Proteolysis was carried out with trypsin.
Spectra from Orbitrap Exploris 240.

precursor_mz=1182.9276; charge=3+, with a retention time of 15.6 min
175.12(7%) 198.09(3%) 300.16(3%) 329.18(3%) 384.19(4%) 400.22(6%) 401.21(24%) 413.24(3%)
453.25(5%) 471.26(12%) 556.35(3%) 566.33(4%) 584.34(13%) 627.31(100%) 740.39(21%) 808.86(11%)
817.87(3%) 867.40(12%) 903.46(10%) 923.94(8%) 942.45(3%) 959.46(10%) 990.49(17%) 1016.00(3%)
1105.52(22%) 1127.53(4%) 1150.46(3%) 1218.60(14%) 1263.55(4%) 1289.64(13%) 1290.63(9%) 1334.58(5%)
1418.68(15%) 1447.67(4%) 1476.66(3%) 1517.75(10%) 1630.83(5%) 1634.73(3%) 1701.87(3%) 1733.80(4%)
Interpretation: GSALAALNGDAGQYGESAVLALVEALDSYIPEPER
Match probability: 99%
Modified residues: none | Theoretical neutral mass: 3545.7526 Da | Matched intensity: 78% | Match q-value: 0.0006 | Precursor neutral mass: 3545.761 Da | Residues the ladder does not order: G1-L4, N8-L20, P31-E32, P33-E34
Peak assignments:
y1 175.12
b3-18 198.09
int VEA 300.16
b4 329.18
y3-17 384.19
b5 400.22
y3 401.21
int ALVE 413.24
b6-18 453.25
b6 471.26
a7 556.35
b7-18 566.33
b7 584.34
y5 627.31
y6 740.39
y7 903.46
y8 990.49
y9 1105.52
y10 1218.60
y11 1289.64
y12 1418.68
y13 1517.75
y14 1630.83
y15 1701.87